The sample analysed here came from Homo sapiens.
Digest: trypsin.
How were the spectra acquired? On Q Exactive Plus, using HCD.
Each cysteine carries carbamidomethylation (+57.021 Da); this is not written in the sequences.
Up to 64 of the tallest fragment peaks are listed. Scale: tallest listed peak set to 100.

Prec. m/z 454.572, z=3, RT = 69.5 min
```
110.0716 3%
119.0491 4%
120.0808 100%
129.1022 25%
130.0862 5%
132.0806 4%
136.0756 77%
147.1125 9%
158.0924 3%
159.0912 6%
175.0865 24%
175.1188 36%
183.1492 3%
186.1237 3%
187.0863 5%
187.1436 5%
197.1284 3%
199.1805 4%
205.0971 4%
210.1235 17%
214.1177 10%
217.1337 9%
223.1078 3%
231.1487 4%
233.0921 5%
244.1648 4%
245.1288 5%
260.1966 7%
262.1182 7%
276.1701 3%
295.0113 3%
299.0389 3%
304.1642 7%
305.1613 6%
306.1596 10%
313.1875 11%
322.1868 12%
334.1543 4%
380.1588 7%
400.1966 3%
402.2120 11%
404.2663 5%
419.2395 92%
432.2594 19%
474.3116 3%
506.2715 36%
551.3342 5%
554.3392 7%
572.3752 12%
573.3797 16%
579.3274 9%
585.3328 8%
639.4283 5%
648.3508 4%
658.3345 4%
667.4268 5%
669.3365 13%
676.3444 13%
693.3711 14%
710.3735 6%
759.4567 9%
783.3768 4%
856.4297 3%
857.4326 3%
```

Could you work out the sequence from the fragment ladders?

The neutral mass calculated from the precursor m/z 454.572 and charge 3+ is 1360.694 Da.

The y series goes from the C-terminus, and its starting value is water plus a proton (19.018):
y1 175.1188: +156.1010 = R
y2 322.1868: +147.0680 = F
y3 419.2395: +97.0527 = P
y4 506.2715: +87.0320 = S
y5 669.3365: +163.0650 = Y
y6 783.3768: +114.0403 = N
Going from the last y ion to the whole peptide (MH+): 578.32 = unidentified residues

Take a proton (1.007) as the start and read the b series from the N-terminus:
b2 276.1701: +275.1628 = a gap (could be F + K, in either order)
b ion 432.2594: +156.0893 = a gap (could be R, or G + V, in either order)
b ion 579.3274: +147.0680 = F
b ion 693.3711: +114.0437 = N
b ion 856.4297: +163.0586 = Y

That gives {275.1628}{156.0893}FNYSPFR; these steps do not settle the rest.

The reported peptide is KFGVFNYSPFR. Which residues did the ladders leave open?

The gap of 275.1628 is KF, calculated 275.163.
The gap of 156.0893 is GV, calculated 156.090.
Peptide mass: 1360.693 Da (calculated).

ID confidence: 0.99
Marked peaks:
120.0808 → immonium F
136.0756 → immonium Y
158.0924 → y1-17
175.1188 → y1
205.0971 → internal-FG
210.1235 → y3^2
245.1288 → y4-17^2
262.1182 → internal-FN
276.1701 → b2
304.1642 → internal-FGV
305.1613 → y2-17
322.1868 → y2
402.2120 → y3-17
404.2663 → a4
419.2395 → y3
432.2594 → b4
506.2715 → y4
551.3342 → a5
579.3274 → b5
669.3365 → y5
676.3444 → b6-17
693.3711 → b6
783.3768 → y6
856.4297 → b7
857.4326 → b7 iso1